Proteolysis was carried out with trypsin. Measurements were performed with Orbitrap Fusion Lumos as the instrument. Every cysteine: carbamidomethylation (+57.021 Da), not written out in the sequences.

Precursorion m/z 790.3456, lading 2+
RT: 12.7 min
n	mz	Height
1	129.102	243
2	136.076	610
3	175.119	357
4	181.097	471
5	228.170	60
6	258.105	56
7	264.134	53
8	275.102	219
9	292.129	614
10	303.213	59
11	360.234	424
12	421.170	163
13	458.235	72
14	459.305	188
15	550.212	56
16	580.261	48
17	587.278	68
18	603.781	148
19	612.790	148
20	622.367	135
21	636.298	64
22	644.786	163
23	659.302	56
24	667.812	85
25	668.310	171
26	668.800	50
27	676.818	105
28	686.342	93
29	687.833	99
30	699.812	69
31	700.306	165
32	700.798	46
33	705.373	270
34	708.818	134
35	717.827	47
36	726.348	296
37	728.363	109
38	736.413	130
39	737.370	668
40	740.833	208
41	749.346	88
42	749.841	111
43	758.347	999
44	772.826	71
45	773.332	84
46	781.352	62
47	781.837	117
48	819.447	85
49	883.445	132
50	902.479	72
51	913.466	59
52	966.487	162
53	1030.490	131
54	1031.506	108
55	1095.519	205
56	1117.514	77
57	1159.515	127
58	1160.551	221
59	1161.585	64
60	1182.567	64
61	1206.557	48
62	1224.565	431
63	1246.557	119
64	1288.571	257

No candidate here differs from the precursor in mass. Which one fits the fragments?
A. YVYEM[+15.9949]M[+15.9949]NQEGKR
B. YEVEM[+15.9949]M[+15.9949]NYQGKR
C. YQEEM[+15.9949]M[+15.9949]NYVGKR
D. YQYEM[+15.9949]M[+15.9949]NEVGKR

C - YQEEM[+15.9949]M[+15.9949]NYVGKR. Matched b and y fragment ions: 4 for A, 4 for B, 16 for C and 8 for D.

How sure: 99%
Peak assignments: imm Y = 136.076, y1 = 175.119, a2 = 264.134, b2-NH3 = 275.102, b2 = 292.129, y2 = 303.213, y3 = 360.234, b3 = 421.170, y4 = 459.305, b4 = 550.212, y9 2+ = 580.261, y10-CH4SO 2+ = 612.790, y5 = 622.367, y10 2+ = 644.786, y11-CH4SO 2+ = 676.818, y11-H2O 2+ = 699.812, y11-NH3 2+ = 700.306, y11 2+ = 708.818, y6 = 736.413, p-CH4SO 2+ = 758.347, p-H2O 2+ = 781.352, p-NH3 2+ = 781.837, y7-CH4SO = 819.447, y7 = 883.445, y8-CH4SO = 966.487, y8 = 1030.490, y9-CH4SO = 1095.519, y9 = 1159.515, y10-CH4SO = 1224.565, y10 = 1288.571